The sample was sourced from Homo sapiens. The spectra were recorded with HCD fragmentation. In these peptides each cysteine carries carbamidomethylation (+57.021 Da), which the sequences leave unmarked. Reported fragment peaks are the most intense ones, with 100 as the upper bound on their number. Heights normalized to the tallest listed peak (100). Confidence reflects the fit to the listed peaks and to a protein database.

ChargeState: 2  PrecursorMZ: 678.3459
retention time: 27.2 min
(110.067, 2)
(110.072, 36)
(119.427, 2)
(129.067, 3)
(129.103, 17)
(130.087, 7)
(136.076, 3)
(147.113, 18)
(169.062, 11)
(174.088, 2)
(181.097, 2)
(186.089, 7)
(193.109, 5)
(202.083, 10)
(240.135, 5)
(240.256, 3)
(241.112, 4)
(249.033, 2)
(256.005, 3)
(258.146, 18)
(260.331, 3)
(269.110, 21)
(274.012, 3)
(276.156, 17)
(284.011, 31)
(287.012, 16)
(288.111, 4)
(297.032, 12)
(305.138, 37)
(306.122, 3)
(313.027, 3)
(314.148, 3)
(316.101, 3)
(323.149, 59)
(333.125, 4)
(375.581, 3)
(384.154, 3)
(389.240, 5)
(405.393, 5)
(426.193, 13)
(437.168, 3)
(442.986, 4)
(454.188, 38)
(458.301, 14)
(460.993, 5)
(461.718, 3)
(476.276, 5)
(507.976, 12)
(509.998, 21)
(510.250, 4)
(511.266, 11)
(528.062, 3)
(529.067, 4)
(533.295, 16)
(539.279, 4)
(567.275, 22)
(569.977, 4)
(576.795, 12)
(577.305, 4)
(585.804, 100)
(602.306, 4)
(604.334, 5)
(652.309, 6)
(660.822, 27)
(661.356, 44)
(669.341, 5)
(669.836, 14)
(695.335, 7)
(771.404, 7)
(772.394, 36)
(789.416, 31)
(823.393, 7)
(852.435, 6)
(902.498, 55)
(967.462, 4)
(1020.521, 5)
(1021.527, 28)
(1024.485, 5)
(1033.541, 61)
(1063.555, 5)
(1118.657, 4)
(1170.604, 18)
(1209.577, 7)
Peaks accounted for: 110.072 Imm-H, 129.067 int GA, 129.103 y1-H2O, 130.087 y1-NH3, 147.113 y1, 169.062 b2-NH3, 186.089 b2, 241.112 int HM-CO, 258.146 y2-H2O, 269.110 int HM, 276.156 y2, 305.138 b3-H2O, 306.122 b3-NH3, 314.148 int QGAG, 323.149 b3, 389.240 y3, 426.193 a4, 454.188 b4, 476.276 y4, 510.250 int QHMI, 533.295 y5, 539.279 a5, 567.275 b5, 576.795 y11-H2O 2+, 585.804 y11 2+, 604.334 y6, 661.356 y7, 669.341 precursor-H2O 2+, 669.836 precursor-NH3 2+, 695.335 b6, 771.404 y8-H2O, 772.394 y8-NH3, 789.416 y8, 823.393 b8, 902.498 y9, 1033.541 y10, 1170.604 y11, 1209.577 b12
Ranking:
1. GQHMIQGAGSLEK (very high, 99%)
Calculated mass: 1354.6663 Da | Precursor error: +8.0 ppm | Share of listed intensity explained: 72% | Bonds covered: 11 of 12 | Protein's organism: Homo sapiens | Observed mass: 1354.677 Da | Order not fixed by the main ion series: G1-Q2